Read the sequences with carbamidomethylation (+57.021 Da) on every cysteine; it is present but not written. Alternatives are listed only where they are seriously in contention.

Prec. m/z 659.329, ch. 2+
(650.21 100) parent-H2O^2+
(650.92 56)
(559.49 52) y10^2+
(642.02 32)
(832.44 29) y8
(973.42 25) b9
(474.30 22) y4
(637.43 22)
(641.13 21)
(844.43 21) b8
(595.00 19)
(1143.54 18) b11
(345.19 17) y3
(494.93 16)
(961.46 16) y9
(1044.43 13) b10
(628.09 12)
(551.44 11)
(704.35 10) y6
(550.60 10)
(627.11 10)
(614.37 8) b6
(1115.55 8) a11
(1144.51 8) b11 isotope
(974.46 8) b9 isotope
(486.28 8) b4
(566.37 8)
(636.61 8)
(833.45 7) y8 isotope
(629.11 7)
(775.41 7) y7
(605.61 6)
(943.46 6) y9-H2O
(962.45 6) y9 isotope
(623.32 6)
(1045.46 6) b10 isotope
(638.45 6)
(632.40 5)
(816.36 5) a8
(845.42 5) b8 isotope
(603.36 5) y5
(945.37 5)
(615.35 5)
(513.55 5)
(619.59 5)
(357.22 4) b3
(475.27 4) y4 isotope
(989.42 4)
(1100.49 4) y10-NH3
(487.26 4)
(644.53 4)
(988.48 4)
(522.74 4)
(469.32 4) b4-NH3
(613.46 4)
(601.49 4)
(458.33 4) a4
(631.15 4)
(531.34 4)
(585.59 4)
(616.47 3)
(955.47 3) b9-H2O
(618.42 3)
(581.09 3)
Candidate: AEREGATEEAVR
Certainty: almost certain
Modifications: none
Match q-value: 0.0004
Precursor neutral mass: 1316.643 Da
Termini: one end was not made by the enzyme
Order taken from the database: A1-E2

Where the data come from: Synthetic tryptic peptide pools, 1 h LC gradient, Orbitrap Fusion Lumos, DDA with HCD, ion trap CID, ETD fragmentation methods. Method used for fragmentation: CID. Fragment masses are of low resolution, good to about 0.5 m/z. Sample: chemically synthesised peptides.